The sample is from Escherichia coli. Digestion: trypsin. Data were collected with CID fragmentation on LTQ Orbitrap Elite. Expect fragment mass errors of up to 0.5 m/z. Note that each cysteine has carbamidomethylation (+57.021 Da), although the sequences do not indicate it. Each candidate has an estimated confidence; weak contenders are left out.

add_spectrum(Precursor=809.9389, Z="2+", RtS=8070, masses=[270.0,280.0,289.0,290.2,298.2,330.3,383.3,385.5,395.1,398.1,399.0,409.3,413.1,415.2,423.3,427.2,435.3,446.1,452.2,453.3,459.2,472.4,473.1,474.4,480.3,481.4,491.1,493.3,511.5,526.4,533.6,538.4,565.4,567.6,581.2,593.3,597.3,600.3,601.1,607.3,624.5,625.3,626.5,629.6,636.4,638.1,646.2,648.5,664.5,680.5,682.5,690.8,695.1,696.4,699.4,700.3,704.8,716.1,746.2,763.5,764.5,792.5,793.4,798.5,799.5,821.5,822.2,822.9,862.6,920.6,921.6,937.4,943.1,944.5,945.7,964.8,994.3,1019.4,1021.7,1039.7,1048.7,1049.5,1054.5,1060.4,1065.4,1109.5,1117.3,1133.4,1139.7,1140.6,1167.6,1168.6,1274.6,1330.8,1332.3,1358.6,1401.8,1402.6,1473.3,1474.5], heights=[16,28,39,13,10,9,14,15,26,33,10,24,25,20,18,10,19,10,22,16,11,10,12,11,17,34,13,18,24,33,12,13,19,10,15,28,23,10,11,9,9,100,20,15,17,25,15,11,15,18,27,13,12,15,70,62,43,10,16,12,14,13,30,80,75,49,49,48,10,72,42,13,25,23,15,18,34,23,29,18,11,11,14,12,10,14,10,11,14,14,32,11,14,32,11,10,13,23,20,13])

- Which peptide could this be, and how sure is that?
  (pyro)-QVFGGQVVGQALYAAK (very strong, 99%)

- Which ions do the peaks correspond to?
  289.0 is y3 +AAK | 452.2 is y4 +Y | 565.4 is y5 +L | 636.4 is y6 +A | 764.5 is y7 +Q | 821.5 is y8 +G | 920.6 is y9 +V | 1019.4 is y10 +V | 704.8 is y14^2 | 415.2 is b4 | 472.4 is b5 +G | 600.3 is b6 +Q | 699.4 is b7 +V | 798.5 is b8 +V | 1054.5 is b11 +GQA | 1167.6 is b12 +L | 1330.8 is b13 +Y | 1401.8 is b14 +A | 398.1 is b4-NH3 | 682.5 is b7-NH3 | 330.3 is a3 | 399.0 is b4-NH3 iso1 | 921.6 is y9 iso1 | 1168.6 is b12 iso1

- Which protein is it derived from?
  Acyl-CoA thioesterase 2 (tesB, P0AGG3), residues 33 to 48.

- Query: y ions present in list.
  y3, y4, y5, y6, y7, y8, y9, y10 and y14.